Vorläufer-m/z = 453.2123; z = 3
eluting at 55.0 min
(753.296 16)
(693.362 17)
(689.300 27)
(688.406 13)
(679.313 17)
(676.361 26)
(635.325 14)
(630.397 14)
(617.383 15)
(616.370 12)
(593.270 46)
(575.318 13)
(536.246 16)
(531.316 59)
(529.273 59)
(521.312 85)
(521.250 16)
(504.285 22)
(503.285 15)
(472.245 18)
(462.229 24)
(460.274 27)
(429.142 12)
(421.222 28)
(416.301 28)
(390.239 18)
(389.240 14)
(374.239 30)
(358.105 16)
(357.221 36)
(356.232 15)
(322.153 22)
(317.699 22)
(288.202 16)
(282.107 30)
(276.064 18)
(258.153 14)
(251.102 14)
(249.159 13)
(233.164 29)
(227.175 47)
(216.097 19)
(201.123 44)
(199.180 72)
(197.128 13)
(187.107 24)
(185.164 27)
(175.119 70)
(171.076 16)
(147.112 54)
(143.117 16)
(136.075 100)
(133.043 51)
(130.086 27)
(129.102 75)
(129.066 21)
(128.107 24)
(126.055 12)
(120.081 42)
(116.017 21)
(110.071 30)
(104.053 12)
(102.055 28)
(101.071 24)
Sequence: ILYSQC(cam)GDVM(ox)R
Match confidence: near certain, 99%
Alternative assignments: none found
Monoisotopic mass: 1356.6166 Da | Intensity explained: 37% | Backbone bonds with an ion: 8 of 10
What each peak is:
- y1 +R, 175.119
- y2 +M(ox), 322.153
- y3 +V, 421.222
- y4 +D, 536.246
- y5 +G, 593.270
- y6 +C(cam), 753.296
- b2 +IL, 227.175
- b3 +Y, 390.239
- y2-CH4SO, 258.153
- y3-CH4SO, 357.221
- y5-CH4SO, 529.273
- y6-CH4SO, 689.300
- a2, 199.180
- p^2, 679.313
- imm Q, 101.071
- imm M, 104.053
- imm C(cam), 133.043
- imm Y, 136.075

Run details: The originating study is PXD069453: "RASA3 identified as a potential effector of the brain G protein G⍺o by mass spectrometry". The sample was taken from Mus musculus. Peptides were produced with trypsin as the protease. Acquisition details: instrument Q Exactive Plus, fragmentation HCD.